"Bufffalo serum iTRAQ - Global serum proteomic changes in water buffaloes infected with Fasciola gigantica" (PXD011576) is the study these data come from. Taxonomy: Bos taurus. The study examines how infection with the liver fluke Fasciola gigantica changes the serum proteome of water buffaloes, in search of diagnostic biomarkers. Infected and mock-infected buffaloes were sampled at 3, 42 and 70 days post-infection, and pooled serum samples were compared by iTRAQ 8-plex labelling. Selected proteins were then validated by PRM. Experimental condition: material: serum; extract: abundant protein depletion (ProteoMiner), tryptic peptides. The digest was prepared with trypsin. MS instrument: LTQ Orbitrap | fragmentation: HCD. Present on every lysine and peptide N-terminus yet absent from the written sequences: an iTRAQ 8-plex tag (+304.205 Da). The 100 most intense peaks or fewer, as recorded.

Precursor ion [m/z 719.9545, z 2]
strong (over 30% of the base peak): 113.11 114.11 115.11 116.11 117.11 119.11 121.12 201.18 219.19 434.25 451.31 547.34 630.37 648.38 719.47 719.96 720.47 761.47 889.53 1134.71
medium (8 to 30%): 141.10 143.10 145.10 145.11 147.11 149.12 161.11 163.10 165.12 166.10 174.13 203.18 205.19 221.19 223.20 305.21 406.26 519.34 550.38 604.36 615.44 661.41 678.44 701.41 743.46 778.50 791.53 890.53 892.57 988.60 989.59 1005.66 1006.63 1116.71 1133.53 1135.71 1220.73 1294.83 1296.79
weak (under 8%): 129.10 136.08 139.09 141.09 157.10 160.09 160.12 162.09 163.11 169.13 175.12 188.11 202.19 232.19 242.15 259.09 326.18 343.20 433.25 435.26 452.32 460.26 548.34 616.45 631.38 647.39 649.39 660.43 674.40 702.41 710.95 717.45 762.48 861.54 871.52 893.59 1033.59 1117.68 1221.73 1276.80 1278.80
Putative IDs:
- ELTIQVK: 0.99
Monoisotopic mass: 1437.9016 Da
Share of listed intensity explained: 51%
Protein: Complement C3 (LOC528040, E1B805)
Protein's organism: Bos taurus
Neutral mass: 1437.894 Da
Order not fixed by the main ion series: none
Peak identities: y1 451.31, y2 550.38, y3 678.44, y4 791.53, y5 892.57, y6 1005.66, b1 434.25, b2 547.34, b3 648.38, b4 761.47, b5 889.53, b6 988.60, y3-H2O 660.43, y3-NH3 661.41, b3-H2O 630.37, b4-H2O 743.46, b5-H2O 871.52, a1 406.26, a2 519.34, prec-H2O 2+ 710.95, int(IQ) 242.15, reporter ion 113.11, reporter ion 114.11, reporter ion 115.11, reporter ion 116.11, reporter ion 117.11, reporter ion 119.11, reporter ion 121.12, b1 13C 435.26, y1 13C 452.32, b2 13C 548.34, b3-H2O 13C 631.38, b4 13C 762.48, b5 13C 890.53